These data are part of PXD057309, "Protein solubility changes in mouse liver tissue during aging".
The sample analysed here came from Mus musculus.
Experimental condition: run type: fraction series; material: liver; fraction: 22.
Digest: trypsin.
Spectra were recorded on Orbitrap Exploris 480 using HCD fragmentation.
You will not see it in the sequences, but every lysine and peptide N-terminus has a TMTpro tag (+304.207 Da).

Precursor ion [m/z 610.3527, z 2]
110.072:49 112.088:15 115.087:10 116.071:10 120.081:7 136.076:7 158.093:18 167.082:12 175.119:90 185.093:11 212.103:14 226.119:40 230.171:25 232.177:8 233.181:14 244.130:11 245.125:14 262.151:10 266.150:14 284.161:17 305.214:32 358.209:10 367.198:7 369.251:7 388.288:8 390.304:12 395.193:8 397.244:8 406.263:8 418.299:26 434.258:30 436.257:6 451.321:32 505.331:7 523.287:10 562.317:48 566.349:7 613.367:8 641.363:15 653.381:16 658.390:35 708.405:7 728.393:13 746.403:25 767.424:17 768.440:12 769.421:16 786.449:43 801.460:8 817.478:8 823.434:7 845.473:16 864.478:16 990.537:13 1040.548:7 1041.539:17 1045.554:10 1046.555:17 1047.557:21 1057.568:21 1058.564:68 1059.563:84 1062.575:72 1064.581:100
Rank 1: EQPSVLSR (0.99)
Molecular formula: C46[13C]7H91N13[15N]2O17
Observed mass: 1218.691 Da
Order taken from the database: P3-S4
Peak assignments:
110.072 49 n/a
112.088 15 R-NH3 immonium
115.087 10 n/a
116.071 10 n/a
120.081 7 n/a
136.076 7 n/a
158.093 18 y1-NH3+
167.082 12 n/a
175.119 90 y1+
185.093 11 n/a
212.103 14 n/a
226.119 40 n/a
230.171 25 n/a
232.177 8 n/a
233.181 14 n/a
244.130 11 n/a
245.125 14 y2-NH3+
262.151 10 y2+
266.150 14 internal-PSV-H2O
284.161 17 internal-PSV
305.214 32 cleaved tag
358.209 10 y3-NH3+
367.198 7 n/a
369.251 7 n/a
388.288 8 n/a
390.304 12 n/a
395.193 8 n/a
397.244 8 internal-PSVL
406.263 8 a1+
418.299 26 n/a
434.258 30 b1+
436.257 6 n/a
451.321 32 n/a
505.331 7 n/a
523.287 10 n/a
562.317 48 b2+
566.349 7 n/a
613.367 8 n/a
641.363 15 b3-H2O+
653.381 16 n/a
658.390 35 y6+
708.405 7 n/a
728.393 13 b4-H2O+
746.403 25 b4+
767.424 17 n/a
768.440 12 y7-H2O+
769.421 16 y7-NH3+
786.449 43 y7+
801.460 8 n/a
817.478 8 a5+
823.434 7 n/a
845.473 16 b5+
864.478 16 n/a
990.537 13 n/a
1040.548 7 n/a
1041.539 17 n/a
1045.554 10 n/a
1046.555 17 n/a
1047.557 21 n/a
1057.568 21 n/a
1058.564 68 n/a
1059.563 84 n/a
1062.575 72 n/a
1064.581 100 n/a